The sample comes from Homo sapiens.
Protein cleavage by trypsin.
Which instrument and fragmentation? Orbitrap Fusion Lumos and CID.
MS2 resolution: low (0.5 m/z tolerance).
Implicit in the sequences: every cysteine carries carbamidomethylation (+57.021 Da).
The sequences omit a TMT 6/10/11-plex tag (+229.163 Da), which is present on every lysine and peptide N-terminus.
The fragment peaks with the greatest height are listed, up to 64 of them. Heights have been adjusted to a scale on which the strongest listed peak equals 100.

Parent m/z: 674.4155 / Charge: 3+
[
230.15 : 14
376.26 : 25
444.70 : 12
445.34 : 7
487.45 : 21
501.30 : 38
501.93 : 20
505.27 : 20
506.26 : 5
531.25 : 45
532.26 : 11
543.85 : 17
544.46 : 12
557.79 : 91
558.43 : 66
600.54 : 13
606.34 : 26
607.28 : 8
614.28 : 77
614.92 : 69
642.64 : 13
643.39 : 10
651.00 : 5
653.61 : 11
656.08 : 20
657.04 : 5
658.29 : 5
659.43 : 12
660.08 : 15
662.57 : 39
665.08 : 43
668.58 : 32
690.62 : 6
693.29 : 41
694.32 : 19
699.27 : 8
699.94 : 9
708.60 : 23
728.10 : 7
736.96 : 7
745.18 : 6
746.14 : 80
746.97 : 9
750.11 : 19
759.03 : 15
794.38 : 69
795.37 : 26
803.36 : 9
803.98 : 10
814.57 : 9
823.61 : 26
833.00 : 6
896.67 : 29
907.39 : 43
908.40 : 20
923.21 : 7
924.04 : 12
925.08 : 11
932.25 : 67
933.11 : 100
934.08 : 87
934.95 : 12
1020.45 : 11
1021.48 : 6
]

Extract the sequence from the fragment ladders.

The neutral mass is 2020.225 Da for the 3+ precursor at m/z 674.4155.

In the y series, reading runs from the C-terminus and begins at water plus a proton (19.018):
y1 376.26: +357.24 = K(+229.16)
y2 505.27: +129.01 = E
y3 606.34: +101.07 = T
y4 693.29: +86.95 = S
y5 794.38: +101.09 = T
y6 907.39: +113.01 = L/I
y7 1020.45: +113.06 = L/I
Remainder from the last y ion to MH+: 1000.78 = an open gap

That gives {1000.78}LLTSTEK; these steps do not settle the rest. Each L may be isoleucine.

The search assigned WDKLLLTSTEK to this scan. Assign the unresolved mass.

1000.78 = (+229.16)-WDK(+229.16)L (calculated 1000.611)
Whole peptide: calculated 2020.218 Da, measured 2020.225.

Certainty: 99%
Ion assignments:
* 557.79 = b5(2+)
* 746.14 = y9(2+)
* 614.28 = b6(2+)
* 794.38 = y5
* 531.25 = b2
* 665.08 = b7(2+)
* 907.39 = y6
* 693.29 = y4
* 501.30 = b4(2+)
* 668.58 = p-H2O(3+)
* 795.37 = y5 isotope
* 823.61 = b10(2+)
* 606.34 = y3
* 376.26 = y1
* 708.60 = b8(2+)
* 505.27 = y2
* 656.08 = b7-H2O(2+)
* 908.40 = y6 isotope
* 694.32 = y4 isotope
* 750.11 = b9-H2O(2+)
* 759.03 = b9(2+)
* 444.70 = b3(2+)
* 532.26 = b2 isotope
* 1020.45 = y7
* 803.98 = y10(2+)
* 814.57 = b10-H2O(2+)
* 607.28 = y3 isotope
* 736.96 = y9-H2O(2+)
* 1021.48 = y7 isotope
* 506.26 = y2 isotope